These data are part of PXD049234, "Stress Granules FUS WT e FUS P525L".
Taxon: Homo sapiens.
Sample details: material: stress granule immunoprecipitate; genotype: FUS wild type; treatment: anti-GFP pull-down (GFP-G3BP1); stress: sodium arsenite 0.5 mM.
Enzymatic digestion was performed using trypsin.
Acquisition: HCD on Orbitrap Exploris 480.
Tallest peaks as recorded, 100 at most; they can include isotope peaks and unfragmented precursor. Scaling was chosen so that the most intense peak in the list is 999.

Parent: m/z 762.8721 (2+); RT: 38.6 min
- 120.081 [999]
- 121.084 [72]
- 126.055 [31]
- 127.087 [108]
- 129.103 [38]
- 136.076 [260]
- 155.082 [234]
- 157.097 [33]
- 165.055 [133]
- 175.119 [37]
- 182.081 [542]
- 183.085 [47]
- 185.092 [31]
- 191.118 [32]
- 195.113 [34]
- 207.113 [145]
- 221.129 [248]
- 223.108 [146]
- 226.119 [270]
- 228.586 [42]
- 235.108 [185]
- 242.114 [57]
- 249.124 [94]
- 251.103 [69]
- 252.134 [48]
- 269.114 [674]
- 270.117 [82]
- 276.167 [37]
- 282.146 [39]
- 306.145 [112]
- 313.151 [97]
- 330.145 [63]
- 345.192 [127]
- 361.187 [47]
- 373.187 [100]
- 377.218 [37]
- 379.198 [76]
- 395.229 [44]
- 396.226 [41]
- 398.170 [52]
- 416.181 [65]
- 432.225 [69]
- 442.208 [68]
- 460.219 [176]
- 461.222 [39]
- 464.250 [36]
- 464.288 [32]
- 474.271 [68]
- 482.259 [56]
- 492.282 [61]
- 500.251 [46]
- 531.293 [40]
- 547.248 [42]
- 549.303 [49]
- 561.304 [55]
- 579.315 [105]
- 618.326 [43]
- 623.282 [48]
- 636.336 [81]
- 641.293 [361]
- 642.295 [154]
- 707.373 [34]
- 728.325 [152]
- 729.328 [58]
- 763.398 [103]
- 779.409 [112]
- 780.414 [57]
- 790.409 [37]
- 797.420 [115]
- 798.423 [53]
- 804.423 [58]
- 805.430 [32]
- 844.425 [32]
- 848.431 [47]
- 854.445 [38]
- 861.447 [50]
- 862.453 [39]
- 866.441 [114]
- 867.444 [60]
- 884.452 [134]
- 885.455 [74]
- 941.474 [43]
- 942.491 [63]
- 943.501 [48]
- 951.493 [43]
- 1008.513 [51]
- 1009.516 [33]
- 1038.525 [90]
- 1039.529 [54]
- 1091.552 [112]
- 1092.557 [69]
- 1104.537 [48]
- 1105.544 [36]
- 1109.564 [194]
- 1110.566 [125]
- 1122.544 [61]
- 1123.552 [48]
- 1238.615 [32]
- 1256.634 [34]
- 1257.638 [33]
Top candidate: TFGPPPSLSPGAFSY (secure, 99%)
Modified residues: none; Molecular formula: C73H101N15O21; Theoretical neutral mass: 1523.7296 Da; Mass error: +0.0 ppm; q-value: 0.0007; Species: Homo sapiens; Neutral mass: 1523.730 Da; Termini: one end was not made by the enzyme; Order not shown by the fragments: T1-F2, P6-L8, P10-G11
Identified fragments:
ion	m/z
imm F	120.081
imm F 13C	121.084
internal GP-CO	127.087
imm Y	136.076
internal GP	155.082
internal PS-CO	157.097
y1	182.081
y1 13C	183.085
internal PS	185.092
internal PP	195.113
internal FS-CO	207.113
a2	221.129
internal PGA	226.119
internal FS	235.108
internal SPG	242.114
b2	249.124
y2-H2O	251.103
internal GPP	252.134
y2	269.114
y2 13C	270.117
internal PPS	282.146
b3	306.145
internal SPGA	313.151
internal PGAF	373.187
internal PPPS	379.198
internal PPSL	395.229
y3-H2O	398.170
y3	416.181
internal PGAFS	460.219
internal PGAFS 13C	461.222
internal PPSLS	482.259
internal PPPSL	492.282
b5	500.251
internal PPPSLS	579.315
y6-H2O	623.282
y6	641.293
y6 13C	642.295
y7	728.325
y7 13C	729.328
b8-H2O	779.409
b8-H2O 13C	780.414
b8	797.420
b8 13C	798.423
b9-H2O	866.441
b9-H2O 13C	867.444
b9	884.452
b9 13C	885.455
b11	1038.525
b11 13C	1039.529
b12-H2O	1091.552
b12-H2O 13C	1092.557
y11-H2O	1104.537
y11-H2O 13C	1105.544
b12	1109.564
b12 13C	1110.566
y11	1122.544
y11 13C	1123.552
b13-H2O	1238.615
b13	1256.634
b13 13C	1257.638